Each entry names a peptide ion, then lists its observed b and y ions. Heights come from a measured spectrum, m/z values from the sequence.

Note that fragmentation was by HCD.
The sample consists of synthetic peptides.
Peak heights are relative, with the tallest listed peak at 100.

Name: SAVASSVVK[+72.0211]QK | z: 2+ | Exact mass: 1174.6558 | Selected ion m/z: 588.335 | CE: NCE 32
# mass/charge, Abund, Annotation
147.11, 38, y1+
159.08, 35, b2+
258.14, 62, b3+
275.17, 46, y2+
329.18, 100, b4+
416.21, 21, b5+
424.25, 20, y7++
451.25, 3, b9++
475.29, 25, y3+
574.36, 10, y4+
673.42, 8, y5+
760.46, 23, y6+
847.49, 38, y7+
901.50, 27, b9+
918.53, 49, y8+
1017.59, 10, y9+
1029.56, 7, b10+
END

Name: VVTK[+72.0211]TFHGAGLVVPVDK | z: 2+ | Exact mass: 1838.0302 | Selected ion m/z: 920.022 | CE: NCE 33
# mass/charge, Abund, Annotation
147.11, 12, y1+
199.14, 7, b2+
262.14, 42, y2+
361.21, 8, y3+
458.26, 100, y4+
535.79, 5, b10++
557.33, 15, y5+
592.33, 5, b11++
601.36, 4, b5+
770.43, 2, y14++
820.95, 5, y15++
826.50, 2, y8+
885.48, 7, b7+
897.54, 2, y9+
942.50, 8, b8+
954.56, 9, y10+
1013.54, 11, b9+
1070.56, 15, b10+
1091.62, 9, y11+
1183.65, 39, b11+
1238.69, 7, y12+
1282.72, 45, b12+
1339.74, 3, y13+
1381.78, 30, b13+
END

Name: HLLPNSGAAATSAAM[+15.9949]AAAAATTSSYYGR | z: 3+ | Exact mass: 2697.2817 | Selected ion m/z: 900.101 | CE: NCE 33
# mass/charge, Abund, Annotation
175.12, 22, y1+
232.14, 17, y2+
251.15, 33, b2+
360.20, 5, b7++
364.23, 31, b3+
395.20, 16, y3+
395.71, 15, b8++
431.23, 25, b9++
466.75, 25, b10++
503.24, 4, y9++
517.27, 19, b11++
558.27, 12, y4+
575.33, 3, b5+
596.31, 12, b13++
631.83, 46, b14++
645.30, 23, y5+
645.31, 23, y13++
705.35, 31, b15++
719.38, 7, b7+
732.33, 38, y6+
740.86, 21, b16++
776.38, 22, b17++
790.42, 18, b8+
811.90, 7, b18++
833.38, 45, y7+
833.38, 45, y17++
861.46, 29, b9+
932.49, 30, b10+
934.43, 71, y8+
1005.46, 100, y9+
1033.54, 18, b11+
1076.50, 88, y10+
1120.57, 9, b12+
1147.54, 76, y11+
1191.61, 22, b13+
1218.57, 52, y12+
1262.65, 32, b14+
1289.61, 25, y13+
1436.65, 7, y14+
END

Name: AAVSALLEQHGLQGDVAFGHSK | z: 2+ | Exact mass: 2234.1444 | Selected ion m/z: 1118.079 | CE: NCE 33
# mass/charge, Abund, Annotation
143.08, 21, b2+
234.14, 37, y2+
242.15, 42, b3+
329.18, 35, b4+
371.20, 34, y3+
400.22, 51, b5+
428.23, 100, y4+
513.30, 73, b6+
575.29, 62, y5+
626.39, 21, b7+
646.33, 51, y6+
745.40, 46, y7+
755.43, 26, b8+
917.45, 40, y9+
1045.51, 22, y10+
1077.57, 36, b11+
1215.61, 72, y12+
1318.71, 24, b13+
1352.67, 49, y13+
1609.77, 19, y15+
END

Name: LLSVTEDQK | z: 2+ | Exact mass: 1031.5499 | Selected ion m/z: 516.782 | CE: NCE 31
# mass/charge, Abund, Annotation
147.11, 89, y1+
227.18, 42, b2+
275.17, 33, y2+
310.65, 3, y5++
314.21, 9, b3+
390.20, 10, y3+
519.24, 9, y4+
620.29, 39, y5+
719.36, 22, y6+
806.39, 100, y7+
919.47, 11, y8+
END

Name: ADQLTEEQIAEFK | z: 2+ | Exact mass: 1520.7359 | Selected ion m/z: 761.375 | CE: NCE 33
# mass/charge, Abund, Annotation
147.11, 24, y1+
187.07, 29, b2+
294.18, 34, y2+
315.13, 79, b3+
423.22, 20, y3+
428.21, 10, b4+
494.26, 45, y4+
529.26, 4, b5+
607.34, 16, y5+
735.40, 12, y6+
864.45, 25, y7+
993.49, 37, y8+
1028.49, 5, b9+
1094.54, 100, y9+
1207.62, 30, y10+
END

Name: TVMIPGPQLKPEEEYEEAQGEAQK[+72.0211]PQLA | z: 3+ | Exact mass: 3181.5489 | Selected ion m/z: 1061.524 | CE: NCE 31
# mass/charge, Abund, Annotation
201.12, 43, b2+
203.14, 7, y2+
331.20, 4, y3+
332.16, 62, b3+
414.23, 1, y7++
428.25, 100, y4+
445.25, 22, b4+
599.32, 1, b6+
628.37, 25, y5+
735.86, 1, y13++
756.43, 1, y6+
824.43, 1, b8+
827.46, 1, y7+
921.45, 1, b16++
985.97, 3, b17++
1013.53, 1, y9+
1021.49, 4, b18++
1065.61, 1, b10+
1085.52, 2, b19++
1178.55, 1, b21++
1180.07, 2, y20++
1214.07, 1, b22++
1278.10, 2, b23++
1291.71, 1, b12+
1321.14, 2, y23++
1341.66, 1, y12+
1369.66, 6, y24++
1378.16, 8, b24++
1491.72, 1, y26++
1712.86, 1, b15+
1841.90, 1, b16+
END

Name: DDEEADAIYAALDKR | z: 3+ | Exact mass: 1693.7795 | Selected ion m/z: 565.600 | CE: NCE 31
# mass/charge, Abund, Annotation
175.12, 100, y1+
231.06, 62, b2+
303.21, 96, y2+
360.10, 20, b3+
418.73, 18, y7++
489.15, 2, b4+
510.80, 33, y9++
602.36, 27, y5+
603.83, 21, y11++
668.35, 26, y12++
673.40, 71, y6+
790.38, 16, y14++
836.46, 83, y7+
949.55, 20, y8+
1020.58, 8, y9+
1135.61, 14, y10+
1206.65, 3, y11+
END

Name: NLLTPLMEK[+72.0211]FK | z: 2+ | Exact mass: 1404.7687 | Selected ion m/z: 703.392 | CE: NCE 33
# mass/charge, Abund, Annotation
147.11, 6, y1+
228.13, 45, b2+
294.18, 8, y2+
341.22, 42, b3+
442.27, 8, b4+
482.76, 11, y7++
494.30, 17, y3+
533.29, 3, y8++
623.34, 13, y4+
754.38, 22, y5+
867.46, 10, y6+
964.52, 100, y7+
1065.56, 42, y8+
1178.65, 31, y9+
END